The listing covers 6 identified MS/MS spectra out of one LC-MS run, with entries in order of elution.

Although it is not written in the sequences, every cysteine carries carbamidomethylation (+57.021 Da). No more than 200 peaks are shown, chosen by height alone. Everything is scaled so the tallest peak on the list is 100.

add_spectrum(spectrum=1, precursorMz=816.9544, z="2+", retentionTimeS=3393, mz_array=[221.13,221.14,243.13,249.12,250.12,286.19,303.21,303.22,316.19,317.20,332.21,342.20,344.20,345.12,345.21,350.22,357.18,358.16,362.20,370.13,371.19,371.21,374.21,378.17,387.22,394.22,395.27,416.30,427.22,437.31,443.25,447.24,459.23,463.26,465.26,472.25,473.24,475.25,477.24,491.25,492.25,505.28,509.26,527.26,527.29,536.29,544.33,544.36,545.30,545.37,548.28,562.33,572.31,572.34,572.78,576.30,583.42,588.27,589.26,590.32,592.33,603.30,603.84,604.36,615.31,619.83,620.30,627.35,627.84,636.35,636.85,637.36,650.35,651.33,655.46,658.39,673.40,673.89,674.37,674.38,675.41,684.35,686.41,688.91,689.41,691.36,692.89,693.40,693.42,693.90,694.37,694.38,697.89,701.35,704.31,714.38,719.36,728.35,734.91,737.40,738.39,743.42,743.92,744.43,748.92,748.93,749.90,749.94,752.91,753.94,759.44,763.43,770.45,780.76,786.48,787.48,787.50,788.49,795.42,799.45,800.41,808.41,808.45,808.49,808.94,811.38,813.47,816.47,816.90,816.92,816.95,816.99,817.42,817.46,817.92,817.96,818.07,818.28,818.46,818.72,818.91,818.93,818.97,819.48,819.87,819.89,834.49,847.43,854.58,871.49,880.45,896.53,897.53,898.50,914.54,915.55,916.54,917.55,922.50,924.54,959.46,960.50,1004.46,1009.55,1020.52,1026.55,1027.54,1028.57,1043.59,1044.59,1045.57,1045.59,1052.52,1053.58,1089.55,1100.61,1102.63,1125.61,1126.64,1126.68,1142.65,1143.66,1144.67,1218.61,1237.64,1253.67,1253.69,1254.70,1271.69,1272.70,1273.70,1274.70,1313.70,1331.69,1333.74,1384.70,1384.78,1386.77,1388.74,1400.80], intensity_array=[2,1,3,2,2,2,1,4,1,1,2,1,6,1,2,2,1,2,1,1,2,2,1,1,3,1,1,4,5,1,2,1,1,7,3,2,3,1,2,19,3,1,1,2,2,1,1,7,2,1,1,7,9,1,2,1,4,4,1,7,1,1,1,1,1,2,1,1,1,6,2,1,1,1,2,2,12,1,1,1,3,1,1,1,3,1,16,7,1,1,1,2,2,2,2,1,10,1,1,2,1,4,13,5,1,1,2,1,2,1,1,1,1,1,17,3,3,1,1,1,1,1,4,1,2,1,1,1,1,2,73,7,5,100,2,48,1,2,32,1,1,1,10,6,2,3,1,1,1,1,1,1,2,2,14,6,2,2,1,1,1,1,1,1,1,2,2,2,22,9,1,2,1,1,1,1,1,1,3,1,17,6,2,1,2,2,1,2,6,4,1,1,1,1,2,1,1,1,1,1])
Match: FTIEVEQIEQIRK [high]
Modified residues: none
Molecular formula: C73H121N19O23
Monoisotopic mass: 1631.8883 Da
Measured neutral mass: 1631.894 Da
Order not fixed by the main ion series: R12-K13
Peak labels: 221.13 a2, 243.13 int IE, 249.12 b2, 286.19 y2-NH3, 303.21 y2, 342.20 int IEV, 344.20 b3-H2O, 357.18 int VEQ, 358.16 int EVE, 362.20 b3, 371.19 int EQI, 416.30 y3, 463.26 a4, 473.24 b4-H2O, 491.25 b4, 492.25 b4 isotope, 544.36 y4, 562.33 a5, 572.31 b5-H2O, 590.32 b5, 627.35 y10-H2O++, 627.84 y10-NH3++, 636.35 y10++, 636.85 y10++ isotope, 637.36 y10++ 2nd isotope, 673.40 y5, 691.36 a6, 692.89 y11++, 693.40 y11++ isotope, 693.90 y11++ 2nd isotope, 701.35 b6-H2O, 719.36 b6, 743.42 y12++, 786.48 y6, 787.48 y6 isotope, 788.49 y6 2nd isotope, 808.45 prec-NH3++, 808.94 prec-NH3++ isotope, 816.95 prec++, 817.46 prec++ isotope, 817.96 prec++ 2nd isotope, 818.46 prec++ 3rd isotope, 847.43 b7, 896.53 y7-H2O, 914.54 y7, 915.55 y7 isotope, 960.50 b8, 1026.55 y8-NH3, 1043.59 y8, 1044.59 y8 isotope, 1045.59 y8 2nd isotope, 1089.55 b9, 1125.61 y9-NH3, 1142.65 y9, 1143.66 y9 isotope, 1253.67 y10-H2O, 1271.69 y10, 1272.70 y10 isotope, 1273.70 y10 2nd isotope, 1274.70 y10 3rd isotope, 1384.78 y11

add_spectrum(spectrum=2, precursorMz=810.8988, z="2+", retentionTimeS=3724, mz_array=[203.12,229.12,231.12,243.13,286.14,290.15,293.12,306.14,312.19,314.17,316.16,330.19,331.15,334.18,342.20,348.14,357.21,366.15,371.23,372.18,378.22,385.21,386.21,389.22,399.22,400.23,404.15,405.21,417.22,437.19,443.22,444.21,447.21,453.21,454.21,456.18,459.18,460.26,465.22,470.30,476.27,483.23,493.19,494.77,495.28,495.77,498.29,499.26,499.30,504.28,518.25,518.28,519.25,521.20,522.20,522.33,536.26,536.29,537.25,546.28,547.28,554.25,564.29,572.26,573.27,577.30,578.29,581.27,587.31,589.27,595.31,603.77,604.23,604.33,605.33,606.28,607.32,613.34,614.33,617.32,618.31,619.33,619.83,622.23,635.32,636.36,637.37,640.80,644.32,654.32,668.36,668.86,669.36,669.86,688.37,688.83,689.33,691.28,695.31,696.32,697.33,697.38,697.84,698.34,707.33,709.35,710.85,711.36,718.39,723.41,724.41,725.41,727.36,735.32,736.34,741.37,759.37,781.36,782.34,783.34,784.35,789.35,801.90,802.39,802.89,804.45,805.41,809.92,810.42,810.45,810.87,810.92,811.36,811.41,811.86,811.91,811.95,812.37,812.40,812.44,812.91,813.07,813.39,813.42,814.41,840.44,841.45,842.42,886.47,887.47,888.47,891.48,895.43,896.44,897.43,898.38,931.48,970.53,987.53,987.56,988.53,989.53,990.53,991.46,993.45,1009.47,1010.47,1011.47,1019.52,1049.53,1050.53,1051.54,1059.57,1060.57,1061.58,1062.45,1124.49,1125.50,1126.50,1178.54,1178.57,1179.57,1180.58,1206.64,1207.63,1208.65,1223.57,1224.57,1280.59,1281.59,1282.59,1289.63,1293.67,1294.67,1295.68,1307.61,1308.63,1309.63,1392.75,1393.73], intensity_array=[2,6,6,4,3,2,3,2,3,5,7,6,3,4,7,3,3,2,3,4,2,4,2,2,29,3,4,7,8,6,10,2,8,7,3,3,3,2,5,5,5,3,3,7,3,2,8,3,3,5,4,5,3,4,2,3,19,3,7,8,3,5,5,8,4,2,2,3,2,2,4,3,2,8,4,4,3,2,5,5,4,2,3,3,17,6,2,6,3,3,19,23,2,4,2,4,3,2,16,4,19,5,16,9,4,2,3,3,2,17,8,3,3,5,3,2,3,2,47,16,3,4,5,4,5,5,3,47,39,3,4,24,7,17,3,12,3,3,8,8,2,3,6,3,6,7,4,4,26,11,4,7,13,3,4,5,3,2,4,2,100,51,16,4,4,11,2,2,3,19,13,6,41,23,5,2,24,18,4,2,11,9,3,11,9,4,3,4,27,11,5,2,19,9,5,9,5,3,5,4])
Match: AEIEEYYSNYLVK [high]
Modified residues: none
Molecular formula: C75H109N15O25
Monoisotopic mass: 1619.7719 Da
Measured neutral mass: 1619.783 Da
Order not fixed by the main ion series: A1-E2, Y10-K13
Peak labels: 314.17 b3, 443.22 b4, 522.33 y4, 554.25 b5-H2O, 572.26 b5, 636.36 y5, 637.37 y5 isotope, 654.32 y10++, 707.33 a6, 710.85 y11++, 711.36 y11++ isotope, 723.41 y6, 724.41 y6 isotope, 725.41 y6 2nd isotope, 735.32 b6, 801.90 prec-H2O++, 802.39 prec-NH3++, 802.89 prec-NH3++ isotope, 886.47 y7, 887.47 y7 isotope, 888.47 y7 2nd isotope, 898.38 b7, 1049.53 y8, 1050.53 y8 isotope, 1051.54 y8 2nd isotope, 1178.57 y9, 1179.57 y9 isotope, 1180.58 y9 2nd isotope, 1307.61 y10

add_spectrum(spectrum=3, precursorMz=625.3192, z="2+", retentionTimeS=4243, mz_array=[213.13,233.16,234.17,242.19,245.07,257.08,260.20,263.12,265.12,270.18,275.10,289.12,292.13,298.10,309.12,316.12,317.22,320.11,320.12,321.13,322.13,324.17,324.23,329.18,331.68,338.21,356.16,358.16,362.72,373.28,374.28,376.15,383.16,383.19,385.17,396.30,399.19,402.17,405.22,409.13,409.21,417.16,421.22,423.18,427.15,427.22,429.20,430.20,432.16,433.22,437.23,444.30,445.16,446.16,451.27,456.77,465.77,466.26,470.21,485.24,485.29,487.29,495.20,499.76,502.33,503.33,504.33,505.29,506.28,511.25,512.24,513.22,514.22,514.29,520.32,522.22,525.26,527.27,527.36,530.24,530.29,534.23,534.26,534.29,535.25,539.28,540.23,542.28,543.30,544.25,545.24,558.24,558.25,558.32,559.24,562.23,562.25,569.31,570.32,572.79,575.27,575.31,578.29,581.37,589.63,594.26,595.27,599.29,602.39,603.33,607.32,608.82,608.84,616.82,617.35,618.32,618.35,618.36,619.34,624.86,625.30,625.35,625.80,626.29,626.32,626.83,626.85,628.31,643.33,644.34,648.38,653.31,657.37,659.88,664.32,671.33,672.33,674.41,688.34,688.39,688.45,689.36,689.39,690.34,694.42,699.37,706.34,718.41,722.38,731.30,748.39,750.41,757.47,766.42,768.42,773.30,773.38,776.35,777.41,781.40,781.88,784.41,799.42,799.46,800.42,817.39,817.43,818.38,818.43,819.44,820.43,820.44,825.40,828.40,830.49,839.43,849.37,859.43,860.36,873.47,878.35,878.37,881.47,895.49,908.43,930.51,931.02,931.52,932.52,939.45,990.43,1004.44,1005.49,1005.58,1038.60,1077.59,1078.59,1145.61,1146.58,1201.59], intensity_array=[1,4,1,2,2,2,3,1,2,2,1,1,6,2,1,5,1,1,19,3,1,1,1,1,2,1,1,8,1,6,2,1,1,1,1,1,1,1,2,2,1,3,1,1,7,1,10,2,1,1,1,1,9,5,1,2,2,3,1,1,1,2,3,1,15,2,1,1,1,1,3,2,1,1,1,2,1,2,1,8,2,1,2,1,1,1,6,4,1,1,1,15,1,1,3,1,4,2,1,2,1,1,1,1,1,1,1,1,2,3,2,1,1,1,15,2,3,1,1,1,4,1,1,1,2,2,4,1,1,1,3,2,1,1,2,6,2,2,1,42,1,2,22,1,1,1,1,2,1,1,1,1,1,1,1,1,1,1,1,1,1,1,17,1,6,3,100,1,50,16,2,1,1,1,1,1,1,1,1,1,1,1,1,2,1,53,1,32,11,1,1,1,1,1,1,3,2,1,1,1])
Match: DGFIEADEILK [high]
Modified residues: none
Molecular formula: C56H88N12O20
Monoisotopic mass: 1248.6238 Da
Measured neutral mass: 1248.624 Da
Order not fixed by the main ion series: D1-G2, L10-K11
Peak labels: 242.19 y2-H2O, 245.07 int DE, 260.20 y2, 292.13 a3, 298.10 int EAD-H2O, 316.12 int EAD, 320.12 b3, 321.13 b3 isotope, 322.13 b3 2nd isotope, 358.16 int DEI, 373.28 y3, 374.28 y3 isotope, 429.20 int IEAD, 430.20 int IEAD isotope, 445.16 int EADE, 446.16 int EADE isotope, 465.77 y8++, 485.29 y4-NH3, 502.33 y4, 503.33 y4 isotope, 530.29 y9-H2O++, 534.26 a5, 544.25 b5-H2O, 562.25 b5, 617.35 y5, 688.39 y6, 689.39 y6 isotope, 799.42 y7-H2O, 800.42 y7-H2O isotope, 817.43 y7, 818.43 y7 isotope, 819.44 y7 2nd isotope, 820.44 y7 3rd isotope, 930.51 y8, 931.52 y8 isotope, 932.52 y8 2nd isotope, 990.43 b9, 1077.59 y9, 1078.59 y9 isotope

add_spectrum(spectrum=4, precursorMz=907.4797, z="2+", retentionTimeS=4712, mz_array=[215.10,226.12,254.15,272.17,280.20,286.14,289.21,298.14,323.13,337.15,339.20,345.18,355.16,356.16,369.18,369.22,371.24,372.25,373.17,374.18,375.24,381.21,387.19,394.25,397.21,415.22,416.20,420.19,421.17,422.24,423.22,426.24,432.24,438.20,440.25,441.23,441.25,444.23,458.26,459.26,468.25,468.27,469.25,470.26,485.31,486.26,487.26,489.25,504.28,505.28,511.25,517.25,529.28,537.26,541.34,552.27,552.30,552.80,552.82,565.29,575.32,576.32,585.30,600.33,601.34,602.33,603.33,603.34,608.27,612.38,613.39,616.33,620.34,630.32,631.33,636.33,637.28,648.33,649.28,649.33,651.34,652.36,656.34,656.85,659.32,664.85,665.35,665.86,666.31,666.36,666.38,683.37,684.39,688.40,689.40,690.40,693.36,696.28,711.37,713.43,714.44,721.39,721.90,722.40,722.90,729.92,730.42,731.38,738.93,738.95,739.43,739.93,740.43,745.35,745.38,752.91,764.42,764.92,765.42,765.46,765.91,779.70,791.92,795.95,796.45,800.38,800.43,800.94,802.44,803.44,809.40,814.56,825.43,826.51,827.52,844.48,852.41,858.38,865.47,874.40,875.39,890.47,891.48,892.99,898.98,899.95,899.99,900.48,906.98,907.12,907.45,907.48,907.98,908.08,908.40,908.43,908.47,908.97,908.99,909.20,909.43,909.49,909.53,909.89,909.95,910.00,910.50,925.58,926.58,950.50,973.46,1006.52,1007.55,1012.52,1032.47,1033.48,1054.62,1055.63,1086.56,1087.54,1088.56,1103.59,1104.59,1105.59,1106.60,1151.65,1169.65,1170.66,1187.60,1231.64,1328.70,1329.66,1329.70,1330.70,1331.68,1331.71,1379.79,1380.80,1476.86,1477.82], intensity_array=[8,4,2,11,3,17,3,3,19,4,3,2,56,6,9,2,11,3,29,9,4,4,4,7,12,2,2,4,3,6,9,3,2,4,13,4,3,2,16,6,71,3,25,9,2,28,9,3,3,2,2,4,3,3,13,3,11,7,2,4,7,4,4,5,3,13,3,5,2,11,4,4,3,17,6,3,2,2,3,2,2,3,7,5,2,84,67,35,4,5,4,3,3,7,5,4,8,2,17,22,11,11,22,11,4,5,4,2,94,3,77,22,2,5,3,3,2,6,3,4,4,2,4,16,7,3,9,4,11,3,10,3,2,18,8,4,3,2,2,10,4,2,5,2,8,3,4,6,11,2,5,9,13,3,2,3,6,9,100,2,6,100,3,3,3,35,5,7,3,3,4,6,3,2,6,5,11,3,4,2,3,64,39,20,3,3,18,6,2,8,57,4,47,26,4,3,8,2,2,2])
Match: DVASLPQPGFNLAESIR [high]
Modified residues: none
Molecular formula: C80H128N22O26
Monoisotopic mass: 1812.9370 Da
Measured neutral mass: 1812.945 Da
Order not fixed by the main ion series: D1-V2, G9-F10, S15-R17
Peak labels: 215.10 b2, 226.12 int PQ, 286.14 b3, 339.20 int LPQ, 345.18 a4, 355.16 b4-H2O, 356.16 b4-H2O isotope, 369.22 int ASLP, 373.17 b4, 374.18 b4 isotope, 375.24 y3, 416.20 int PGFN, 426.24 int SLPQ, 458.26 a5, 459.26 a5 isotope, 468.25 b5-H2O, 469.25 b5-H2O isotope, 470.26 b5-H2O 2nd isotope, 486.26 b5, 487.26 b5 isotope, 504.28 y4, 505.28 y4 isotope, 529.28 int PGFNL, 552.30 y10++, 552.80 y10++ isotope, 565.29 b6-H2O, 575.32 y5, 576.32 y5 isotope, 616.33 y11++, 656.34 y12-NH3++, 664.85 y12++, 665.35 y12++ isotope, 665.86 y12++ 2nd isotope, 666.36 y12++ 3rd isotope, 688.40 y6, 689.40 y6 isotope, 690.40 y6 2nd isotope, 693.36 b7-H2O, 711.37 b7, 721.39 y13++, 764.92 y14++, 765.42 y14++ isotope, 791.92 y15-NH3++, 800.43 y15++, 800.94 y15++ isotope, 802.44 y7, 907.48 prec++, 907.98 prec++ isotope, 1006.52 y9, 1012.52 b10, 1086.56 y10-NH3, 1103.59 y10, 1104.59 y10 isotope, 1105.59 y10 2nd isotope, 1231.64 y11, 1328.70 y12, 1329.70 y12 isotope, 1330.70 y12 2nd isotope, 1331.71 y12 3rd isotope

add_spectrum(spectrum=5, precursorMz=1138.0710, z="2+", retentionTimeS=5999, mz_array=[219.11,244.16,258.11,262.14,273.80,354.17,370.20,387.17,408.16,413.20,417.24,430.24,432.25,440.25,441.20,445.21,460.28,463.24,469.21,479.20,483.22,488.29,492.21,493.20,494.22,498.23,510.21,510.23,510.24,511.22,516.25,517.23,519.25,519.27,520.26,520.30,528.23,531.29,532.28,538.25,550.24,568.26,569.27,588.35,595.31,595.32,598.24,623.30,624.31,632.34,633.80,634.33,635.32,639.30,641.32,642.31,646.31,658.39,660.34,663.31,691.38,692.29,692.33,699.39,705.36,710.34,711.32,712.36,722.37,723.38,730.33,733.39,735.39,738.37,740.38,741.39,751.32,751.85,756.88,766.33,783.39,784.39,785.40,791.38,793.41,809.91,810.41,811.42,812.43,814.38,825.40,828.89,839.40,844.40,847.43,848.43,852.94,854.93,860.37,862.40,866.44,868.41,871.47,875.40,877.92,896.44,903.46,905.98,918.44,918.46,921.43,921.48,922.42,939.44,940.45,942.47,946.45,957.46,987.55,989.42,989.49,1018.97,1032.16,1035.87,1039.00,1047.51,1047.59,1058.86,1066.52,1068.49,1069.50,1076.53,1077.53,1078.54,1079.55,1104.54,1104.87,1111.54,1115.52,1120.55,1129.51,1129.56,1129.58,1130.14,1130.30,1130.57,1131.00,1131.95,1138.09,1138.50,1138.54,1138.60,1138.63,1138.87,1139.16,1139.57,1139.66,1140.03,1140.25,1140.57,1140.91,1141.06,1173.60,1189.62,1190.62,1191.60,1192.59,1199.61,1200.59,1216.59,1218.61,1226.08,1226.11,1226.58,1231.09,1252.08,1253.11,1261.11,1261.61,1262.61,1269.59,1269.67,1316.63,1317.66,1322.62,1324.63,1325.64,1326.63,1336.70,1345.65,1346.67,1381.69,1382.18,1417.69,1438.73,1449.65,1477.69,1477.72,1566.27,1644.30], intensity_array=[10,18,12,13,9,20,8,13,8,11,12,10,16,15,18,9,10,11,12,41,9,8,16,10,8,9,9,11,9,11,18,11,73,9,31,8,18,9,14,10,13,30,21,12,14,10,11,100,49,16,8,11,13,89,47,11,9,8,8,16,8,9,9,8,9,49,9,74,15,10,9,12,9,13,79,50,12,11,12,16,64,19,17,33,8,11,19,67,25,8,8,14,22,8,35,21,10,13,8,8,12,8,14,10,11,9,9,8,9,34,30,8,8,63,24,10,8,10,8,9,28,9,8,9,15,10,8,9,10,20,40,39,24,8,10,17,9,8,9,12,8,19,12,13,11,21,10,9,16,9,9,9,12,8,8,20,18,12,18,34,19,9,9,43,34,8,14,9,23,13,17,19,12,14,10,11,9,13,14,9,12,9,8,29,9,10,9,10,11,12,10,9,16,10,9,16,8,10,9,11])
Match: (-17.03)-QVLEDAAQTFLSAANTITNER [high]
Modified residues: cyclisation to pyroglutamate on the N-terminus
Molecular formula: C97H155N27O36
Monoisotopic mass: 2274.1128 Da
Measured neutral mass: 2274.127 Da
Order not fixed by the main ion series: Q1-D5, Q8-T9, T18-R21
Peak labels: 258.11 int DAA, 519.25 y4, 520.26 y4 isotope, 550.24 b5-H2O, 568.26 b5, 569.27 b5 isotope, 595.31 y11++, 632.34 y5, 639.30 b6, 660.34 y12-NH3++, 692.33 b7-H2O, 710.34 b7, 733.39 y6, 783.39 y14++, 809.91 y15-H2O++, 810.41 y15-NH3++, 847.43 y7, 848.43 y7 isotope, 918.46 y8, 921.43 b9-H2O, 922.42 b9-NH3, 939.44 b9, 940.45 b9 isotope, 989.49 y9, 1068.49 b10-H2O, 1069.50 b10-NH3, 1076.53 y10, 1077.53 y10 isotope, 1078.54 y10 2nd isotope, 1079.55 y10 3rd isotope, 1129.56 prec-NH3++, 1189.62 y11, 1190.62 y11 isotope, 1199.61 b11, 1269.59 b12-NH3, 1336.70 y12

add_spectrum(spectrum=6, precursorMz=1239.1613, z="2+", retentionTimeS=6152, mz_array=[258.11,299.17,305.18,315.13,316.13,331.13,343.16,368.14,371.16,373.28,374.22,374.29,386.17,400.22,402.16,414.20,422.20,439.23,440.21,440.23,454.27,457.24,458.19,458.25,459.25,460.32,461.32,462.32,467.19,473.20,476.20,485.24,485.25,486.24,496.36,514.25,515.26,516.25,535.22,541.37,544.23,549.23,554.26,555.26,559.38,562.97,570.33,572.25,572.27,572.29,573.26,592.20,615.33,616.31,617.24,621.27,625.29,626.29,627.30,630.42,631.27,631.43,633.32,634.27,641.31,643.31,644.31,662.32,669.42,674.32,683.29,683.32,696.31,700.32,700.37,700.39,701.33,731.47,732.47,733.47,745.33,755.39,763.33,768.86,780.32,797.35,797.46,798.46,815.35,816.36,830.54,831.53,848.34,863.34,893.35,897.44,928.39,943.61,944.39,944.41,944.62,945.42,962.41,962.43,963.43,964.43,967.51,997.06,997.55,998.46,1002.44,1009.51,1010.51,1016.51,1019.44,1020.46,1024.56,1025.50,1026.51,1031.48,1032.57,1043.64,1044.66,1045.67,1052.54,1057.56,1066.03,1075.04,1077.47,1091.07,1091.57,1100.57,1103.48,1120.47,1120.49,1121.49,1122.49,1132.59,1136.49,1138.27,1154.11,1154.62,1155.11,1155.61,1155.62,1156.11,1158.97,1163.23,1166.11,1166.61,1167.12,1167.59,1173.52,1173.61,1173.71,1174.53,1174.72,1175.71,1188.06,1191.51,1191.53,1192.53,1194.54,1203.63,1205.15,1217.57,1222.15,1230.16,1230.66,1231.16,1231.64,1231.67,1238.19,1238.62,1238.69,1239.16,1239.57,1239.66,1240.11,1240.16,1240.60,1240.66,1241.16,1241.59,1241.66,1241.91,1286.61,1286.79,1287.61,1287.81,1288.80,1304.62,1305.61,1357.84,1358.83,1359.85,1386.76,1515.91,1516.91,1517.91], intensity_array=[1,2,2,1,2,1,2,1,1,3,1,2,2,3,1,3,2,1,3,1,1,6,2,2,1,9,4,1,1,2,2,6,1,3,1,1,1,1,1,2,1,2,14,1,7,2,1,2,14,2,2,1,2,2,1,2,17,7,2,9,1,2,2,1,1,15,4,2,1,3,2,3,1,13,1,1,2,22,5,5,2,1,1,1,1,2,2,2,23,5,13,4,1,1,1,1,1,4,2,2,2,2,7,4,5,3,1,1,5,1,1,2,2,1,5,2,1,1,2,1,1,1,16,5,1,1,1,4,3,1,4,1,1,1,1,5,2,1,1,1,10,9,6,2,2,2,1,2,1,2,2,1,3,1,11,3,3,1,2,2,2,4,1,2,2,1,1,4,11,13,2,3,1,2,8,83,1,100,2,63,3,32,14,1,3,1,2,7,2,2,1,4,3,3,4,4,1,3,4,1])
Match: AVQDASAGDFGTAIETLVTAVSLIK [high]
Modified residues: none
Molecular formula: C109H181N27O38
Monoisotopic mass: 2476.3061 Da
Measured neutral mass: 2476.308 Da
Order not fixed by the main ion series: L23-K25
Peak labels: 299.17 b3, 315.13 int QDA, 331.13 int SAGD, 343.16 int VQD, 373.28 y3, 402.16 int QDAS, 414.20 b4, 457.24 a5, 458.25 a5 isotope, 460.32 y4, 461.32 y4 isotope, 462.32 y4 2nd isotope, 485.24 b5, 541.37 y5-H2O, 554.26 b6-H2O, 555.26 b6-H2O isotope, 559.38 y5, 572.27 b6, 625.29 b7-H2O, 630.42 y6, 643.31 b7, 644.31 b7 isotope, 683.29 b8-NH3, 700.32 b8, 701.33 b8 isotope, 731.47 y7, 732.47 y7 isotope, 797.35 b9-H2O, 815.35 b9, 816.36 b9 isotope, 830.54 y8, 831.53 y8 isotope, 943.61 y9, 944.41 b10-H2O, 944.62 y9 isotope, 945.42 b10-H2O isotope, 962.41 b10, 997.06 y20++, 1019.44 b11, 1032.57 y21++, 1044.66 y10, 1045.67 y10 isotope, 1103.48 b12-NH3, 1120.49 b12, 1154.11 y23++, 1154.62 y23++ isotope, 1173.52 b13-H2O, 1173.71 y11, 1174.53 b13-H2O isotope, 1174.72 y11 isotope, 1175.71 y11 2nd isotope, 1191.53 b13, 1203.63 y24++, 1230.16 prec-H2O++, 1230.66 prec-NH3++, 1231.16 prec-NH3++ isotope, 1231.67 prec-NH3++ 2nd isotope, 1239.16 prec++, 1239.66 prec++ isotope, 1240.16 prec++ 2nd isotope, 1240.66 prec++ 3rd isotope, 1286.61 b14-H2O, 1286.79 y12, 1287.61 b14-H2O isotope, 1304.62 b14, 1305.61 b14 isotope, 1357.84 y13, 1358.83 y13 isotope, 1515.91 y15, 1516.91 y15 isotope, 1517.91 y15 2nd isotope

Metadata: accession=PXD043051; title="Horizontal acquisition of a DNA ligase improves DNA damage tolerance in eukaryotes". Sampled organism(s): Adineta vaga. Experimental condition: material: whole animal soluble protein extract. Protease used: trypsin. The instrument was timsTOF Pro.